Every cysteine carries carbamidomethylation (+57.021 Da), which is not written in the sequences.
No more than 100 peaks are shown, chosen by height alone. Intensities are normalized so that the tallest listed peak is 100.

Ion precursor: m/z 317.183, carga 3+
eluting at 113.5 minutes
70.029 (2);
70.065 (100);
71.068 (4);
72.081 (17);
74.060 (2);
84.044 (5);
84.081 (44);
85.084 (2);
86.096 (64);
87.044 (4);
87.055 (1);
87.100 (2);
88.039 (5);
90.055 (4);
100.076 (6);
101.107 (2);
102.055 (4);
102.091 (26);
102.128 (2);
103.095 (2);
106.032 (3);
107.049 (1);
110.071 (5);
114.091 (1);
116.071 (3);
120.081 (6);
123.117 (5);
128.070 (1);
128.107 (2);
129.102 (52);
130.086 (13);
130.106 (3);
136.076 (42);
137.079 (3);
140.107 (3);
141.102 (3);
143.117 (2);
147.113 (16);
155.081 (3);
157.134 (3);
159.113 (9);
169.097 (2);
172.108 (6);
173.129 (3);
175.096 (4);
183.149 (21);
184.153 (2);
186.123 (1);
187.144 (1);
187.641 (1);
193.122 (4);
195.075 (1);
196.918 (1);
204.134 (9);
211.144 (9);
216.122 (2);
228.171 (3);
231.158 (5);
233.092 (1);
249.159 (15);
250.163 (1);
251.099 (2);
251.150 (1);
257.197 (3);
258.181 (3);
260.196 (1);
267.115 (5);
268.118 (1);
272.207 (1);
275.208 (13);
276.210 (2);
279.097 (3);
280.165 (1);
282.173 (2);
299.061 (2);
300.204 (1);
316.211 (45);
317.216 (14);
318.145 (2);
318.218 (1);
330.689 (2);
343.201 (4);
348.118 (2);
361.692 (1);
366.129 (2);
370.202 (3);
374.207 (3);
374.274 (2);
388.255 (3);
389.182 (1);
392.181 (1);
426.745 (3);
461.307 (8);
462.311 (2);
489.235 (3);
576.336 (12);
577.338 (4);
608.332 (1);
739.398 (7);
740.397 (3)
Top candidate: PLYDSVKK
Confidence: near certain, 99%
Mods: none; Elemental formula: C44H72N10O13; Bond coverage: 7 of 7; From protein: Enoyl-[acyl-carrier-protein] reductase [NADH] (fabI, A0A086RSH0); Residues: 73-80; Species: Helicobacter pylori; Measured neutral mass: 948.527 Da; Stretches of unproven order: none
Interpreted peaks:
* 147.11 = y(1)
* 74.06 = y(1)++
* 275.21 = y(2)
* 374.27 = y(3)
* 187.64 = y(3)++
* 461.31 = y(4)
* 231.16 = y(4)++
* 576.34 = y(5)
* 739.40 = y(6)
* 370.20 = y(6)++
* 426.75 = y(7)++
* 211.14 = b(2)
* 374.21 = b(3)
* 489.24 = b(4)
* 129.10 = y(1)-H2O
* 130.09 = y(1)-NH3
* 257.20 = y(2)-H2O
* 258.18 = y(2)-NH3
* 361.69 = y(6)-NH3++
* 183.15 = a(2)
* 228.17 = internal VK
* 279.10 = internal YD
* 348.12 = internal YDS-H2O
* 366.13 = internal YDS
* 392.18 = internal LYD
* 70.07 = imm P
* 72.08 = imm V
* 84.08 = imm K-NH3
* 86.10 = imm L/I
* 88.04 = imm D
* 101.11 = imm K
* 136.08 = imm Y
* 71.07 = imm P 13C
* 85.08 = imm K-NH3 13C
* 87.10 = imm L/I 13C
* 130.11 = y(1)-H2O 13C
* 137.08 = imm Y 13C
* 184.15 = a(2) 13C
* 276.21 = y(2) 13C
* 462.31 = y(4) 13C
* 577.34 = y(5) 13C
* 740.40 = y(6) 13C

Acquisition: Sample conditions: organism: Helicobacter pylori. Digestion of the proteins employed trypsin.